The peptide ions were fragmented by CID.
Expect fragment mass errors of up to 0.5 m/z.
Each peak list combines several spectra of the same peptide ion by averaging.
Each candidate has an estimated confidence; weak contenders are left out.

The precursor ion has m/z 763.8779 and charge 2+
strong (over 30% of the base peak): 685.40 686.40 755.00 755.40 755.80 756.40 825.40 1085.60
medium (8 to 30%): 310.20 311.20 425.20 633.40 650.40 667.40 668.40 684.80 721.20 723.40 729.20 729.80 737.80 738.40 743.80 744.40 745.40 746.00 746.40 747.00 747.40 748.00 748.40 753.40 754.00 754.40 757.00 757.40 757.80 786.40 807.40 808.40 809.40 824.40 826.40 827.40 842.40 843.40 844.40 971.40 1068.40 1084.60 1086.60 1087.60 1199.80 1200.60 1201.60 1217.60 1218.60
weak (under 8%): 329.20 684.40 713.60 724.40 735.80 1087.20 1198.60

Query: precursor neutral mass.
1525.741 Da, which is the difference m/z − 1.00728 multiplied by 2.

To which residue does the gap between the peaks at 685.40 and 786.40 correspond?
Here the gap is 101.00, a match for threonine (T) with its residue mass of 101.05.

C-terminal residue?
Lysine (K).

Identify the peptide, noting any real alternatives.
- INTLNQGTPYDYK (confidence 0.99)

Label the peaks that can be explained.
y2 (310.20), b3 (329.20), y3 (425.20), y11++ (650.40), b6-NH3 or y5-H2O (667.40), b6 (684.40), y5 (685.40), y5 13C (686.40), b7-H2O (723.40), p-H2O++ (755.00), y6 (786.40), b8-H2O (824.40), b8-NH3 or y7-H2O (825.40), b8 (842.40), y7 (843.40), y7 13C (844.40), y8 (971.40), b10-H2O (1084.60), y9 (1085.60), y9 13C (1086.60), y10 (1198.60), b11-NH3 (1200.60), b11 (1217.60), b11 13C (1218.60)

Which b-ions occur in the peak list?
b3, b6, b8 and b11.